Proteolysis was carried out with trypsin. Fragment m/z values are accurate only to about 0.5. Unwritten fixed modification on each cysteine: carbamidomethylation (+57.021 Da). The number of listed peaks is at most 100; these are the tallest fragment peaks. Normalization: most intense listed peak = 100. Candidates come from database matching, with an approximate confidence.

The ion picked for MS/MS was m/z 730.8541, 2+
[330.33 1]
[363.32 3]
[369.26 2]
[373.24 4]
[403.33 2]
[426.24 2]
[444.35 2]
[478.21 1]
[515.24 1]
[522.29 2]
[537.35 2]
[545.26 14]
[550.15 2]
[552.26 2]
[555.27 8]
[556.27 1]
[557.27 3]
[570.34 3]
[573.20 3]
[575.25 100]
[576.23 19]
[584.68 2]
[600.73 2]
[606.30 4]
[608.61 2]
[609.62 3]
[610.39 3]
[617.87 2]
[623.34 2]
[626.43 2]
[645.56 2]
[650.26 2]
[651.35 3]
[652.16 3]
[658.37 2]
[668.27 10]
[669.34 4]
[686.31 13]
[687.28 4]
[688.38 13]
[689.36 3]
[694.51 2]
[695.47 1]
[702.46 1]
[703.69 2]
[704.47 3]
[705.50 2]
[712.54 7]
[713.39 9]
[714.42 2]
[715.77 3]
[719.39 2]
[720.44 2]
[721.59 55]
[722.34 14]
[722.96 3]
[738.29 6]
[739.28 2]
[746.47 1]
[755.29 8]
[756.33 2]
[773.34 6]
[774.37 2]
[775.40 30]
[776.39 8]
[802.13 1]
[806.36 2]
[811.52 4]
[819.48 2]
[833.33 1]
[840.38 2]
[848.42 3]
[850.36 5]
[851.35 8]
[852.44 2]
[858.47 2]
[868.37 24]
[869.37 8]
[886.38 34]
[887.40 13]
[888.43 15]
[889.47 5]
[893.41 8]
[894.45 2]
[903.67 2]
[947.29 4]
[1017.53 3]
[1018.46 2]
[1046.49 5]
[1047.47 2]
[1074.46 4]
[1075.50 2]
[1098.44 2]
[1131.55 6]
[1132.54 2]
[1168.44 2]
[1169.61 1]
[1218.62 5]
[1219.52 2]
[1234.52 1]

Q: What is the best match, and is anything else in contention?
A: GGGASGGEISIPDSTR - 0.99

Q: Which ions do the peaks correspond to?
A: {"y3": 363.32, "b7-18": 426.24, "a8": 545.26, "b8-18": 555.27, "b8-18+i": 556.27, "b8": 573.20, "y5": 575.25, "y5+i": 576.23, "b9-18": 668.27, "b9-18+i": 669.34, "b9": 686.31, "b9+i": 687.28, "y6": 688.38, "y6+i": 689.36, "precursor-18^2": 721.59, "b10-18": 755.29, "b10-18+i": 756.33, "b10": 773.34, "b10+i": 774.37, "y7": 775.40, "y7+i": 776.39, "b11-18": 868.37, "b11-18+i": 869.37, "b11": 886.38, "b11+i": 887.40, "y8": 888.43, "y8+i": 889.47, "y9": 1017.53, "y9+i": 1018.46, "y10": 1074.46, "y10+i": 1075.50, "b13": 1098.44, "y11": 1131.55, "y11+i": 1132.54, "y12": 1218.62, "y12+i": 1219.52}

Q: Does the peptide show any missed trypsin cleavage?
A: Count: 0.

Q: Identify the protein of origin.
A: non-specific serine/threonine protein kinase (A0A8W8LZX8), residues 436 to 451; number of other genes with the same peptide: 5.